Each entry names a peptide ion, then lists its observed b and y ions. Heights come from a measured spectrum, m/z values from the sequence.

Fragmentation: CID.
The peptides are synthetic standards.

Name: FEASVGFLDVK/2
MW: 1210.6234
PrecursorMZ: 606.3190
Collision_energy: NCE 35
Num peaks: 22
246.181 100 y2
277.118 410 b2
348.155 170 b3
361.208 90 y3
389.229 10 y7++
432.745 20 y8++
435.187 90 b4
468.263 20 y9++
474.292 140 y4
532.785 30 y10++
534.256 230 b5
591.277 60 b6
621.361 110 y5
678.382 839 y6
738.346 30 b7
777.451 200 y7
851.430 50 b8
864.483 280 y8
935.520 999 y9
966.457 150 b9
1064.562 60 y10
1065.525 80 b10

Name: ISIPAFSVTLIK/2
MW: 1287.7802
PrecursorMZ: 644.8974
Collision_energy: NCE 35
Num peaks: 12
201.123 10 b2
314.207 30 b3
474.329 20 y4
488.297 480 y9++
544.839 300 y10++
573.397 10 y5
660.429 40 y6
807.497 50 y7
878.535 30 y8
975.587 999 y9
1088.671 30 y10
1175.703 10 y11

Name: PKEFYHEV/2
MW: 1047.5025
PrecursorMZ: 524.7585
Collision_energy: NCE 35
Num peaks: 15
226.155 230 b2
247.129 30 y2
355.198 130 b3
384.188 150 y3
401.698 150 b6++
466.219 999 b7++
476.232 220 y7++
502.266 110 b4
547.251 80 y4
665.329 100 b5
694.320 180 y5
802.388 250 b6
823.362 529 y6
931.431 20 b7
951.457 50 y7

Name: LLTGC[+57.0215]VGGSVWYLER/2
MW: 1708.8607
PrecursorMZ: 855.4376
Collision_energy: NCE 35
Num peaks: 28
304.162 75 y2
328.223 50 b3
385.245 25 b4
417.246 125 y3
545.275 75 b5
580.309 350 y4
583.304 50 y10++
644.344 200 b6
663.319 50 y11++
691.830 100 y12++
701.365 50 b7
742.354 699 y13++
758.387 50 b8
766.388 549 y5
798.896 150 y14++
865.457 175 y6
944.487 100 b10
952.489 125 y7
1009.510 375 y8
1066.532 999 y9
1130.566 75 b11
1165.600 275 y10
1293.630 100 b12
1325.631 100 y11
1382.652 150 y12
1406.714 50 b13
1483.700 100 y13
1535.756 50 b14

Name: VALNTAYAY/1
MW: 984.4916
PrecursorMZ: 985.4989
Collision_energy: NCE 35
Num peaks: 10
398.240 14 b4
416.182 14 y3
487.219 29 y4
499.287 43 b5
570.325 200 b6
588.266 57 y5
702.309 43 y6
733.388 342 b7
804.425 999 b8
815.393 100 y7

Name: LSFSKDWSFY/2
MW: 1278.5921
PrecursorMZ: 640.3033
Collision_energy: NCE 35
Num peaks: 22
182.081 60 y1
201.123 90 b2
329.150 350 y2
348.192 30 b3
416.182 130 y3
432.716 20 b7++
435.224 90 b4
476.232 20 b8++
540.245 400 y8++
549.766 300 b9++
563.319 100 b5
583.761 40 y9++
602.261 80 y4
678.346 120 b6
717.288 50 y5
845.383 220 y6
864.425 539 b7
932.415 420 y7
951.457 649 b8
1079.483 669 y8
1098.526 999 b9
1166.515 140 y9

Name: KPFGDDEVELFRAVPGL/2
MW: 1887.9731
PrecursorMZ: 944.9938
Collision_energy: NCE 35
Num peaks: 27
286.176 50 y3
545.272 50 b5
612.383 50 y6
660.299 80 b6
717.357 40 b12++
730.375 10 y13++
752.875 80 b13++
759.451 60 y7
789.341 40 b7
802.409 999 b14++
850.936 40 b15++
872.535 100 y8
879.446 40 b16++
880.946 70 y16++
888.410 80 b8
1001.578 90 y9
1017.452 50 b9
1100.646 80 y10
1130.536 30 b10
1229.689 150 y11
1277.605 30 b11
1344.716 110 y12
1459.743 20 y13
1516.764 170 y14
1603.812 110 b14
1663.833 140 y15
1760.885 40 y16